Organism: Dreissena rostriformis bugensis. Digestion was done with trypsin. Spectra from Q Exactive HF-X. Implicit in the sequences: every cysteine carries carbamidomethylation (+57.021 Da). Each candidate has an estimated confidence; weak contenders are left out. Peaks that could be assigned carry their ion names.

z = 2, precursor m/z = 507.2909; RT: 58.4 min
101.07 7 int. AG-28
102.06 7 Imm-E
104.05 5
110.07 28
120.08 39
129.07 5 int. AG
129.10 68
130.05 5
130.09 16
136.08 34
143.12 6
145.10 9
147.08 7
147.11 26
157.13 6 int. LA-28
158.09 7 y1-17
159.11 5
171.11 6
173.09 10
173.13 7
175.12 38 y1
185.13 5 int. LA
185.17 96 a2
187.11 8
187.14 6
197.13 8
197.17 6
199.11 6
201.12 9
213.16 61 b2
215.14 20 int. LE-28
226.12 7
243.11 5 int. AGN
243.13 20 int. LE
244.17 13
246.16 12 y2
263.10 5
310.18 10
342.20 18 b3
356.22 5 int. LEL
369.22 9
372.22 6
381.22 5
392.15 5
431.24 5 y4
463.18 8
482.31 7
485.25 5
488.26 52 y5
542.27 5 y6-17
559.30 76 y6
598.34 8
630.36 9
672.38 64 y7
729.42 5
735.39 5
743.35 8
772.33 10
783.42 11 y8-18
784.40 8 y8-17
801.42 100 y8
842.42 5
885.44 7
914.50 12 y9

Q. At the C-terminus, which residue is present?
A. Arginine, R.

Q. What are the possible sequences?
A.
1) VLELAGNAAR (very strong)

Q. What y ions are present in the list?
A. y1, y2, y4, y5, y6, y7, y8 and y9.

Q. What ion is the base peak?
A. That's y8 at m/z 801.42, in other words the last 8 residues (ELAGNAAR), charge 1+.